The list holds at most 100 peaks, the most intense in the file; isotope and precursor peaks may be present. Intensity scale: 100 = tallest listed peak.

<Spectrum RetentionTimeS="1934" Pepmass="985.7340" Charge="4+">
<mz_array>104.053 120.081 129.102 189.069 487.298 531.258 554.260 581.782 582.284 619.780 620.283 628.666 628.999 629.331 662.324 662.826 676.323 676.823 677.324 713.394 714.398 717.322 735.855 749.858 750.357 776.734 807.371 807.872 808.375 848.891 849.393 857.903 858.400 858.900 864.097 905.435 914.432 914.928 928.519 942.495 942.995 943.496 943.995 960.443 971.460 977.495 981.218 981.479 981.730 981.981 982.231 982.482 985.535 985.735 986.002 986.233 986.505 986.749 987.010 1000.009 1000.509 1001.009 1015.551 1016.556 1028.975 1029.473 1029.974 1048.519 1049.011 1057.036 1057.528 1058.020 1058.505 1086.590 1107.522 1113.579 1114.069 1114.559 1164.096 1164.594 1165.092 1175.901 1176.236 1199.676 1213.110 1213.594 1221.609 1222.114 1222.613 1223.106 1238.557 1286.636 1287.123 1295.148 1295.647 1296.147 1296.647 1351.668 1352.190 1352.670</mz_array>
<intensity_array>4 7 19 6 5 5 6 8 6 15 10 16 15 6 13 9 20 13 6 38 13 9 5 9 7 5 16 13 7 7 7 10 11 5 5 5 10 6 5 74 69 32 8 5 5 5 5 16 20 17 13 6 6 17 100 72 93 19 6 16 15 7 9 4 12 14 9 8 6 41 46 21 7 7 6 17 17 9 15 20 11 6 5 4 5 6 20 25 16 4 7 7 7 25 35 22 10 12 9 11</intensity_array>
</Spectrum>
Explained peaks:
104.053,imm. M
120.081,imm. F
189.069,b2
487.298,y4
531.258,b5
554.260,b10++
619.780,b11++
620.283,b11++ isotope
628.666,y17+++
628.999,y17+++ isotope
629.331,y17+++ 2nd isotope
676.323,b12++
676.823,b12++ isotope
677.324,b12++ 2nd isotope
713.394,y6
714.398,y6 isotope
717.322,b7
749.858,b13++
750.357,b13++ isotope
807.371,b14++
807.872,b14++ isotope
808.375,b14++ 2nd isotope
848.891,b15-H2O++
849.393,b15-H2O++ isotope
857.903,b15++
858.400,b15++ isotope
858.900,b15++ 2nd isotope
905.435,b16-H2O++
914.432,b16++
914.928,b16++ isotope
928.519,y8
942.495,y17++
942.995,y17++ isotope
943.496,y17++ 2nd isotope
943.995,y17++ 3rd isotope
960.443,b9
971.460,b17++
981.218,precursor-H2O++++
981.479,precursor-NH3++++
981.730,precursor-NH3++++ isotope
981.981,precursor-NH3++++ 2nd isotope
982.231,precursor-NH3++++ 3rd isotope
985.735,precursor++++
1000.009,y18++
1000.509,y18++ isotope
1001.009,y18++ 2nd isotope
1015.551,y9
1016.556,y9 isotope
1028.975,b18++
1029.473,b18++ isotope
1029.974,b18++ 2nd isotope
1048.519,y19-NH3++
1049.011,y19-NH3++ isotope
1057.036,y19++
1057.528,y19++ isotope
1086.590,y10
1107.522,b10
1113.579,y20++
1164.096,y21++
1164.594,y21++ isotope
1165.092,y21++ 2nd isotope
1199.676,y11
1221.609,y22++
1222.114,y22++ isotope
1222.613,y22++ 2nd isotope
1223.106,y22++ 3rd isotope
1238.557,b11
1286.636,y23-NH3++
1295.148,y23++
1295.647,y23++ isotope
1296.147,y23++ 2nd isotope
1296.647,y23++ 3rd isotope
Putative peptide: MGVKDADKDFMIFDTLNDPQESKDLASSKPELQAR
Estimated confidence: 99%
Modified residues: none; Bonds covered: 19 of 34; From protein: Sulfatase (Amuc_0451, B2UNH7); Order not shown by the fragments: M1-G2, V3-D5, A6-D7, K8-D9, P19-D24, S28-K29, P30-E31, L32-R35

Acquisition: Material from Akkermansia muciniphila ATCC BAA-835 was analysed. Recorded for this sample: strain: MucT (ATCC BAA-835); material: cells; medium: basal medium; treatment: vehicle control; time: 21 h. Protease: trypsin. Peptides were fragmented with HCD and the spectra were recorded on Orbitrap Exploris 480.